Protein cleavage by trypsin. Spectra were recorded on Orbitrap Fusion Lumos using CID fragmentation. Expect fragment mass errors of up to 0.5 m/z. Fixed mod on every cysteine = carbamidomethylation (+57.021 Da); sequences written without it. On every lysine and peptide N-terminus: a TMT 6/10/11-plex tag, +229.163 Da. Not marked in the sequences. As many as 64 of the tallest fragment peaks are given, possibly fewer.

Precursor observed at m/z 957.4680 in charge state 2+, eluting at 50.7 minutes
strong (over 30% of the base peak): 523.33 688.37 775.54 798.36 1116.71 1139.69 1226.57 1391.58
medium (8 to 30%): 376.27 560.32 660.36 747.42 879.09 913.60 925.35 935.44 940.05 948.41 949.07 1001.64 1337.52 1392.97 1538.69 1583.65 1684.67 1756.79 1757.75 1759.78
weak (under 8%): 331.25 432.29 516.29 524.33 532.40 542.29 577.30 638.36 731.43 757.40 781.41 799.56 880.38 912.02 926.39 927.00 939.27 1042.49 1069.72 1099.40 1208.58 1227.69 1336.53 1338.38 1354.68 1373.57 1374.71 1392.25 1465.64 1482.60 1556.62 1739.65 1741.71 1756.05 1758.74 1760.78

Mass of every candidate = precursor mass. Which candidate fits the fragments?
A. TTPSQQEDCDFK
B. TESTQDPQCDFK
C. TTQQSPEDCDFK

Option: C; peptide: TTQQSPEDCDFK. The b and y ions that match come to 14 for A, 10 for B and 20 for C.

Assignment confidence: 99%
Fragment annotation:
376.27 → y1+
523.33 → y2+
638.36 → y3+
798.36 → y4+
913.60 → y5+
1042.49 → y6+
1139.69 → y7+
1226.57 → y8+
1354.68 → y9+
1482.60 → y10+
1583.65 → y11+
331.25 → b1+
432.29 → b2+
560.32 → b3+
688.37 → b4+
775.54 → b5+
1001.64 → b7+
1116.71 → b8+
1391.58 → b10+
1538.69 → b11+
781.41 → y4-NH3+
1208.58 → y8-H2O+
1336.53 → y9-H2O+
1337.52 → y9-NH3+
1465.64 → y10-NH3+
542.29 → b3-H2O+
757.40 → b5-H2O+
1373.57 → b10-H2O+
1374.71 → b10-NH3+
532.40 → a3+
660.36 → a4+
747.42 → a5+
948.41 → precursor-H2O++
524.33 → y2+ isotope
1227.69 → y8+ isotope
1338.38 → y9-NH3+ isotope